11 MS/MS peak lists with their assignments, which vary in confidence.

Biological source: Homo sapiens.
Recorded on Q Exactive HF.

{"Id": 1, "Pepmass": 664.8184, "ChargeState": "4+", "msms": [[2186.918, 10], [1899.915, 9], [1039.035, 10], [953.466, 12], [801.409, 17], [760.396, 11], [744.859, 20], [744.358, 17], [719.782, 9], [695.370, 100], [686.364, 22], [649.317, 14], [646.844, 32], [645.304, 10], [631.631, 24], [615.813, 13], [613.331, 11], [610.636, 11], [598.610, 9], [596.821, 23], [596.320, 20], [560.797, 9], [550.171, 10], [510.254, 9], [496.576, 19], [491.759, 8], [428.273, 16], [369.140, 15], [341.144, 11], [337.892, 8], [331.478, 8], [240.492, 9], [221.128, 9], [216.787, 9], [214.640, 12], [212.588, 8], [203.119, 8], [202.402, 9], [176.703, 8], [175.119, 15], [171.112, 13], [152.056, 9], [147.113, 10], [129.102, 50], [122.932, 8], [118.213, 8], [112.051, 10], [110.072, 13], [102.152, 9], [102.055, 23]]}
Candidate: no peptide assigned

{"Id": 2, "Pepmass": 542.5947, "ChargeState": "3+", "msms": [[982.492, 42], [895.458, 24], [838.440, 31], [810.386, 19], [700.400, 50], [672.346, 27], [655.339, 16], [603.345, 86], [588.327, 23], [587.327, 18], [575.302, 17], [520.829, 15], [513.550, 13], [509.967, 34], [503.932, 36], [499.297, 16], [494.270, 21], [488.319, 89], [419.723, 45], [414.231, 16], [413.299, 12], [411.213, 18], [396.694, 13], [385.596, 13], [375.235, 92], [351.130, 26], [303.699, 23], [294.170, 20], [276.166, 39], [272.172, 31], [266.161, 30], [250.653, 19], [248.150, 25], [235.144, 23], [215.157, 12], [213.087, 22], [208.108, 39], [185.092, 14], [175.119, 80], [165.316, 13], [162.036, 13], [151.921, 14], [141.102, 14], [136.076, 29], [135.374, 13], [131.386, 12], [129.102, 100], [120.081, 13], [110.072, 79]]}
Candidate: HKYVSGSS[Phospho]PDLVTR (fair, 65%); HKYVSGS[Phospho]SPDLVTR (speculative, 25%); HKYVS[Phospho]GSSPDLVTR (speculative, 5%)
Too few site-determining ions to place the modification firmly.
Identified fragments for the first candidate:
imm(H) 110.07
imm(Y) 136.08
y1 175.12
int(PD-CO) 185.09
int(PD) 213.09
b2-H2O 248.15
b2 266.16
y2 276.17
y3 375.24
b3-H2O 411.21
y4 488.32
y5 603.35
b6 672.35
y6 700.40

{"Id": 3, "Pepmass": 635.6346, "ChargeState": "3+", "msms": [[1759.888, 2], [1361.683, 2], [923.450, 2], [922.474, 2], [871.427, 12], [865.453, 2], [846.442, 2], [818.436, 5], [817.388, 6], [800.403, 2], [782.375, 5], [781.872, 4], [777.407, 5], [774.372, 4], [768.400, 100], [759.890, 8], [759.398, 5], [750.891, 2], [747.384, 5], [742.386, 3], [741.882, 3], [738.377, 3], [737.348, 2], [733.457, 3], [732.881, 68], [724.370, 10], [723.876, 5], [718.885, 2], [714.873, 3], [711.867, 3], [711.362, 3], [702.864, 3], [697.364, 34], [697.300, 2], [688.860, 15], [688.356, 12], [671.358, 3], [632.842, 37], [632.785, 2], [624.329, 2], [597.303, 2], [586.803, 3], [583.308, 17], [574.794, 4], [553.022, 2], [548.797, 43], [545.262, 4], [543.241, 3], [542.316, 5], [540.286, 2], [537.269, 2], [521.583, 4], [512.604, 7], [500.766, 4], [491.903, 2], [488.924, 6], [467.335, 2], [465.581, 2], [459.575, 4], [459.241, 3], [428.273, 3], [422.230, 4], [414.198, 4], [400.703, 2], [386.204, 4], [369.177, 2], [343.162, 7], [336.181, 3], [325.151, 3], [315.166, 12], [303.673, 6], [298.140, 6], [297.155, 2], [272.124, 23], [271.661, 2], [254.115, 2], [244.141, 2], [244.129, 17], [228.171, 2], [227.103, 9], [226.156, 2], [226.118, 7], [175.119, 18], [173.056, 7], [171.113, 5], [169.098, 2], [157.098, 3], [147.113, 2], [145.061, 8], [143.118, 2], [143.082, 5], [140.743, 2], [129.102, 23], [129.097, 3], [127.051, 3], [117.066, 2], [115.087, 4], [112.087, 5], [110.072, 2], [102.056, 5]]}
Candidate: unknown

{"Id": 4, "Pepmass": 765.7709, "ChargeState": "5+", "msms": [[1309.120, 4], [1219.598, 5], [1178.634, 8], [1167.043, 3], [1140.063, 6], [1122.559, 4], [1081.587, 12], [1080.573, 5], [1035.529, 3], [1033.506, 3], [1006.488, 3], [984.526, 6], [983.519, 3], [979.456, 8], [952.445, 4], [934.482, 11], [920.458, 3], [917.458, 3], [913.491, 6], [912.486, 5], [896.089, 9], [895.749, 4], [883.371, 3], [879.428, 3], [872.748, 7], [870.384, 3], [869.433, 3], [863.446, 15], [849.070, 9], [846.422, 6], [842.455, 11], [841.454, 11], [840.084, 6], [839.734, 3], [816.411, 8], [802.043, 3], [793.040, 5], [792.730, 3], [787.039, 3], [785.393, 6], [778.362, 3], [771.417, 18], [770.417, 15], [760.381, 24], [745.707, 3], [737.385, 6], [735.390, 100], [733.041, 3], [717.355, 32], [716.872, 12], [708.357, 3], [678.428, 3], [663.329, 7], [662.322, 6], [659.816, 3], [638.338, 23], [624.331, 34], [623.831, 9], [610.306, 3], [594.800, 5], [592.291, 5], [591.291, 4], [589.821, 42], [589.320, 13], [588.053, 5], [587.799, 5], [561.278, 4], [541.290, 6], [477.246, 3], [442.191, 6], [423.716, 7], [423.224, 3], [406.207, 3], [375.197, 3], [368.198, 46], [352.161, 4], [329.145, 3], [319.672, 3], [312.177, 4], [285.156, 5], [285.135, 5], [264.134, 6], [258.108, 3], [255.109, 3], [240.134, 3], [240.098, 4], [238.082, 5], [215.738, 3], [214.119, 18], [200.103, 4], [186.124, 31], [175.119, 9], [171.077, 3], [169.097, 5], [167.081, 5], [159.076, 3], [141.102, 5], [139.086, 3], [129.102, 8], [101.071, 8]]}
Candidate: unidentified

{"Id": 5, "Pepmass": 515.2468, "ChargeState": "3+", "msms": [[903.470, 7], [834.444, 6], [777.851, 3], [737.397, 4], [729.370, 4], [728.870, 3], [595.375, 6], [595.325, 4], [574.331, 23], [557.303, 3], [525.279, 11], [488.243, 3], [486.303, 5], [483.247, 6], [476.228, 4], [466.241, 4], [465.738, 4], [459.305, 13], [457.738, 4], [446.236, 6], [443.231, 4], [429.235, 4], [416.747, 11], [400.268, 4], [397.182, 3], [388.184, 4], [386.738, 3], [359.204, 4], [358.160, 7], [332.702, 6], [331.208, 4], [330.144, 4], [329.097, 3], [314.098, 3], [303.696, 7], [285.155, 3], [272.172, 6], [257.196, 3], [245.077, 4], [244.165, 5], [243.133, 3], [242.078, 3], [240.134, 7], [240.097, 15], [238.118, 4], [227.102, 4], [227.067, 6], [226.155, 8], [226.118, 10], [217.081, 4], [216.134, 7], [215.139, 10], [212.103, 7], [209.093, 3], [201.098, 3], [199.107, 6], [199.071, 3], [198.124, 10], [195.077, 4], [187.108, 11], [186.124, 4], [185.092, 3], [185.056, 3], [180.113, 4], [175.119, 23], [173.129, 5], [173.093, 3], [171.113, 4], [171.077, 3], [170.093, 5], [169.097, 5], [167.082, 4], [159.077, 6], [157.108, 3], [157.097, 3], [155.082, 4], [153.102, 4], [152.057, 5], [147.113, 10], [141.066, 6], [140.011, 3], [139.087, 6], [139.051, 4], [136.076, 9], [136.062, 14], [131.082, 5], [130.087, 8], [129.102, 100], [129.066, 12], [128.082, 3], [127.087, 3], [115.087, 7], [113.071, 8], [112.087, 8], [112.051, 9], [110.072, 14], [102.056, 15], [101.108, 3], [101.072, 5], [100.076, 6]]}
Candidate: unassigned

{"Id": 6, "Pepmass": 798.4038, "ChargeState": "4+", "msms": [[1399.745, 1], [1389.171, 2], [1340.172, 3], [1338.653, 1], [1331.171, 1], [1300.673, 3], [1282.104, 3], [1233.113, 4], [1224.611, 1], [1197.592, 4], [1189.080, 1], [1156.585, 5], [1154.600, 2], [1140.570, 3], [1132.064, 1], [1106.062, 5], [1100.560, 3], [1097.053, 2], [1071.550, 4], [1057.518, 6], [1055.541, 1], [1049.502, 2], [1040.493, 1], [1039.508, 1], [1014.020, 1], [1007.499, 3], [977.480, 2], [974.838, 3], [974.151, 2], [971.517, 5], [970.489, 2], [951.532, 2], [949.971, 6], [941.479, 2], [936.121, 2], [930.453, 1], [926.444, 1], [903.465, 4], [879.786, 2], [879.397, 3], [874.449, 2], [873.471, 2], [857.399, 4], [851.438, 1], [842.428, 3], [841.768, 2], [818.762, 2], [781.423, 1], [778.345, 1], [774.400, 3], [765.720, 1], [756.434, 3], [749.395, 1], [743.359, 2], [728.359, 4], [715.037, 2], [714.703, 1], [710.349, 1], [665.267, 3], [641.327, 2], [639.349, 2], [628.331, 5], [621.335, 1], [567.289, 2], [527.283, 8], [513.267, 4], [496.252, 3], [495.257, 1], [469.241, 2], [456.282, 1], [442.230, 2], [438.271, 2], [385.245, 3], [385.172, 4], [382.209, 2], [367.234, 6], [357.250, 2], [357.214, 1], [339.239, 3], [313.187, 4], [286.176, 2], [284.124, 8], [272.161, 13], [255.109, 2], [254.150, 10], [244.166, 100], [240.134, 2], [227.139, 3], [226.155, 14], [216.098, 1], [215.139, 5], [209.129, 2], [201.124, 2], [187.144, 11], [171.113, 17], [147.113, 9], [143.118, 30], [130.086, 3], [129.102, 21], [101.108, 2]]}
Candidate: AVTIANS[Phospho]PSKPSEKDSVVSLESQKTPADPK (fair, 80%); AVTIANSPS[Phospho]KPSEKDSVVSLESQKTPADPK (speculative, 10%)
Too few site-determining ions to place the modification firmly.
Identified fragments for the first candidate:
imm(K) 101.11
y1-H2O 129.10
y1-NH3 130.09
a2 143.12
y1 147.11
b2 171.11
int(TI-CO) 187.14
int(VT) 201.12
int(TI) 215.14
int(SQ) 216.10
y2-H2O 226.16
y2-NH3 227.14
y2 244.17
b3-H2O 254.15
b3 272.16
int(PAD) 284.12
int(TIA) 286.18
int(PSK) 313.19
a4 357.25
b4-H2O 367.23
int(TPAD) 385.17
b4 385.25
b5-H2O 438.27
int(KPSE) 442.23
b5 456.28
y5 527.28
y6 628.33
b7-H3PO4 639.35
y20^3 714.70
y20^3 isotope 715.04
y23^3 818.76
y16-NH3^2 842.43
y26^3 936.12
b10-H3PO4 951.53
y9 971.52
y28^3 1007.50
y19-H2O^2 1014.02
b10 1049.50
y20^2 1071.55
y10 1100.56
y12 1300.67
y13 1399.75

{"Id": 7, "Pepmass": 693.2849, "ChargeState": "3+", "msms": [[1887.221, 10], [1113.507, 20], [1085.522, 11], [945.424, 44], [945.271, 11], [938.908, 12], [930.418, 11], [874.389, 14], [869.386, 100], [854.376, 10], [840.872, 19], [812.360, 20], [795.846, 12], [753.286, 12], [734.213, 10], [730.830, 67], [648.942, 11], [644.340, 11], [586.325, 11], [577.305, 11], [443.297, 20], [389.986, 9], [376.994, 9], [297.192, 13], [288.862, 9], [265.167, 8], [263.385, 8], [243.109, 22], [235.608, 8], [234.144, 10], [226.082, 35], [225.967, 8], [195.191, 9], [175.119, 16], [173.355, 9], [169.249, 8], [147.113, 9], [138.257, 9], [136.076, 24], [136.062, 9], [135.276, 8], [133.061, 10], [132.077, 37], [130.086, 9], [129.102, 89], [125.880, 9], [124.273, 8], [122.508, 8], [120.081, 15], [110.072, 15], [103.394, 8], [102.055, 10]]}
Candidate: unknown

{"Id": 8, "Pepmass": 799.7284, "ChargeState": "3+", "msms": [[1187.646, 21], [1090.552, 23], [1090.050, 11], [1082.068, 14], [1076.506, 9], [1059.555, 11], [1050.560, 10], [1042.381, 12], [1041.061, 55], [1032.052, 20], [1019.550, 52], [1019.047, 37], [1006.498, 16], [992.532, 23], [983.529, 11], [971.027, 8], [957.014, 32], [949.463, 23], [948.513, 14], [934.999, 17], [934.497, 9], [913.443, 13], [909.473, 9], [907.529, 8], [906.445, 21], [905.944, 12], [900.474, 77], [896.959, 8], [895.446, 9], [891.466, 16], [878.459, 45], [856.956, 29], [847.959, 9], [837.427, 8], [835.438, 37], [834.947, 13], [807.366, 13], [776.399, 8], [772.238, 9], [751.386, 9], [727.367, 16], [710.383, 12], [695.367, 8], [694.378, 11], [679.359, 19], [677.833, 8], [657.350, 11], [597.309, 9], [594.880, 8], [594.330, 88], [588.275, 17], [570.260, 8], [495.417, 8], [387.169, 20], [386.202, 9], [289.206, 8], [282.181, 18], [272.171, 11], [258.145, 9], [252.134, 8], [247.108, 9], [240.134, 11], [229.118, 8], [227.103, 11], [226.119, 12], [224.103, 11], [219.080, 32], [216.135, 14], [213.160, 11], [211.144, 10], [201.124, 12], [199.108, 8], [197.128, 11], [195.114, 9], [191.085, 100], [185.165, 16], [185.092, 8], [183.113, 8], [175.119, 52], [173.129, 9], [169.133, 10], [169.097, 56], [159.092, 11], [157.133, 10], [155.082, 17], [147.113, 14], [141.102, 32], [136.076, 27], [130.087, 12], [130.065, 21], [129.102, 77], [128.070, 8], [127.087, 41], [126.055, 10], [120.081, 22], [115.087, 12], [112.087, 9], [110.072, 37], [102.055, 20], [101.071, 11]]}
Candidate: M[Oxidation]APALSGANLTS[Phospho]PRVPLSAYER (firm, 98%)
Bond coverage: 9 of 21
Identified fragments:
imm(E) 102.06
imm(R-NH3) 112.09
imm(Y) 136.08
b2-CH4SO 155.08
y1 175.12
a2 191.09
b2 219.08
int(APA) 240.13
b3-CH4SO 252.13
int(LSG) 258.15
int(PAL) 282.18
b4 387.17
y10^2 594.33
y11^2 677.83
y12-H3PO4^2 679.36
y7 835.44
y16-H3PO4^2 856.96
y17-H3PO4^2 900.47
y16^2 905.94
y16^2 isotope 906.45
y8 934.50
y17^2 949.46
y18-H3PO4^2 957.01
y19-H3PO4^2 992.53
y20-H3PO4^2 1041.06
y20^2 1090.05
y20^2 isotope 1090.55
y10 1187.65

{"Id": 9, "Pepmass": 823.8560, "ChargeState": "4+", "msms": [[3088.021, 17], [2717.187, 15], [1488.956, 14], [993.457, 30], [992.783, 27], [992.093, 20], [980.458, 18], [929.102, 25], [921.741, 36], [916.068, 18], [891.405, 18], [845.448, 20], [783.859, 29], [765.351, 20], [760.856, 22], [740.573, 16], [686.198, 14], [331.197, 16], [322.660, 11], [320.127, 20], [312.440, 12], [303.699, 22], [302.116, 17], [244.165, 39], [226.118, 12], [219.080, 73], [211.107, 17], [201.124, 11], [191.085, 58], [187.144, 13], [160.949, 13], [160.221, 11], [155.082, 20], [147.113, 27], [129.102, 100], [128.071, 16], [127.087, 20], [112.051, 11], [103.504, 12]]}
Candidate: unassigned

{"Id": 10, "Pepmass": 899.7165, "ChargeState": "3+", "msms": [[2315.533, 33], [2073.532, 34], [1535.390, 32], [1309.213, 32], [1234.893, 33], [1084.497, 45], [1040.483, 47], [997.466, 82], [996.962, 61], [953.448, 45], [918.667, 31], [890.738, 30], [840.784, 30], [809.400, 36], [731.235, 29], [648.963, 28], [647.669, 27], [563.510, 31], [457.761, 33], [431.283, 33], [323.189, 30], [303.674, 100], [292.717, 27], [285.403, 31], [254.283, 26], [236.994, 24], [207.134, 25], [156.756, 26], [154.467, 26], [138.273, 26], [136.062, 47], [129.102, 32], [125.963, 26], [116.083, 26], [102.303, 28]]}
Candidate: no reliable match

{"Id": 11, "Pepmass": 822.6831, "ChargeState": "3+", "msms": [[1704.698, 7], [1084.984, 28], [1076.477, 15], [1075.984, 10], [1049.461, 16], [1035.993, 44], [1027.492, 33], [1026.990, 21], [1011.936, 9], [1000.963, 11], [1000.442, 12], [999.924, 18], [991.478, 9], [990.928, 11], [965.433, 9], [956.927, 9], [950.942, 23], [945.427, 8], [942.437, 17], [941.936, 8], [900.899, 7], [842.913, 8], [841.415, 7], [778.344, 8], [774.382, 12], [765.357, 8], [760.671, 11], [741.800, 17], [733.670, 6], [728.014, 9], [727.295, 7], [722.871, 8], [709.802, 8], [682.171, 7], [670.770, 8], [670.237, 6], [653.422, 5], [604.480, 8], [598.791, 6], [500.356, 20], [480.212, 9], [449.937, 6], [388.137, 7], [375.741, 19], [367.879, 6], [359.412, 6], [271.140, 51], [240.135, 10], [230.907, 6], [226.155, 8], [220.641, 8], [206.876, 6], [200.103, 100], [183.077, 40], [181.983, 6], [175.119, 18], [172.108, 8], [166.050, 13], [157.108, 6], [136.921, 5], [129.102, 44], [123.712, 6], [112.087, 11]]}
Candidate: no confident match